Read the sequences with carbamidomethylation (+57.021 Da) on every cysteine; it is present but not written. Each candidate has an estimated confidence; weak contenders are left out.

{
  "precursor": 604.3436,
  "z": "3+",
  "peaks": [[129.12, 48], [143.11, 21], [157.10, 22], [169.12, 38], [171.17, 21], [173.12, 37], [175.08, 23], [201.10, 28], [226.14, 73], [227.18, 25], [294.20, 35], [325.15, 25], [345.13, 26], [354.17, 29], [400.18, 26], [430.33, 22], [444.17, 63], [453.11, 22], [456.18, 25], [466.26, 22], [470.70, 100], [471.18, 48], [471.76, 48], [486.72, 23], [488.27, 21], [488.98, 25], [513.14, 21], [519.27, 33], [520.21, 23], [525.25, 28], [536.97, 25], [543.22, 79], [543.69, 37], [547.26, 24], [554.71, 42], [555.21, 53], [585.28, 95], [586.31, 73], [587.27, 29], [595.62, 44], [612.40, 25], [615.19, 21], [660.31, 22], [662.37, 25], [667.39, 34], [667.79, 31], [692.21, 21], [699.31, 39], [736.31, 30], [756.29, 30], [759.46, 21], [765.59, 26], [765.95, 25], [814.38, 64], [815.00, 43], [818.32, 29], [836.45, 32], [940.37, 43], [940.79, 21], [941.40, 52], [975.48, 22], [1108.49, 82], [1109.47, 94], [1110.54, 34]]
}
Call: LAPPVPKPAPGSNPALER
Confidence: 0.99
Alternatives: none found
Precursor mass error: -0.6 ppm
Source protein: Uncharacterized protein (Tery_5011, Q10V01)
Measured neutral mass: 1810.009 Da
Fragment ions: 157.10 a2 or y1-H2O, 175.08 y1, 400.18 y3-NH3, 470.70 y9++, 488.27 y4, 513.14 b11++, 543.22 y16+++, 547.26 a6, 555.21 y11++, 585.28 y5, 662.37 b14++, 667.39 y13++, 699.31 y6, 765.59 y15++, 814.38 y16++, 940.37 y9, 1108.49 y11

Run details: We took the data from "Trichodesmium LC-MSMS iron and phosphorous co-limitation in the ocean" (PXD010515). Sample organism: Trichodesmium erythraeum IMS101. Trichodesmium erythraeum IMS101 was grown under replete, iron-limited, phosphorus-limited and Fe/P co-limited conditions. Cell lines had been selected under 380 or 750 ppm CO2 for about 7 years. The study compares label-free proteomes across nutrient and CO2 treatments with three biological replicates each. Sample conditions: strain: IMS101. The digestion used trypsin. Instrument for these spectra: Orbitrap Fusion. Fragments were measured at unit resolution, so match them within 0.5 m/z.